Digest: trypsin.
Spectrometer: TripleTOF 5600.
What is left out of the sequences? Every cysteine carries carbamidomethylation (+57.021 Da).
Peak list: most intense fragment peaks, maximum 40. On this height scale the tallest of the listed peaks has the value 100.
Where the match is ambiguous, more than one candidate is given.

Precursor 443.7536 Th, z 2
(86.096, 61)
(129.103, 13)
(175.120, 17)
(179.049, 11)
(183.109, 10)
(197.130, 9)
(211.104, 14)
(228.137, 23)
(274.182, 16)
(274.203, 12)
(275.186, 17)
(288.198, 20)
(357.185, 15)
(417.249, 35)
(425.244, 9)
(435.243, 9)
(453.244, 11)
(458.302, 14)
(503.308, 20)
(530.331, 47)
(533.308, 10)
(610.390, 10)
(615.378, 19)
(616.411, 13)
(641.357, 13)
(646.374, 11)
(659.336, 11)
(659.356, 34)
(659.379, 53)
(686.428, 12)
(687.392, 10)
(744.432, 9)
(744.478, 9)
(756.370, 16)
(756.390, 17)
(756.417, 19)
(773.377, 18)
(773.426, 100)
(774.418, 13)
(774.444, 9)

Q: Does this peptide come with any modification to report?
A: No reportable modification.

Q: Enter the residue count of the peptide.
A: Length: 7 residues.

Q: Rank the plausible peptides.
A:
1. INELELR, probability 99%

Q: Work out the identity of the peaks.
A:
ion	m/z
y(6)	773.43
imm L/I	86.10
y(5)	659.38
y(4)	530.33
y(3)	417.25
b(2)	228.14
y(6)-NH3	756.39
y(1)	175.12
b(3)	357.19
b(4)-NH3	453.24
precursor-NH3^2+	435.24

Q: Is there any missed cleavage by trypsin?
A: It has none.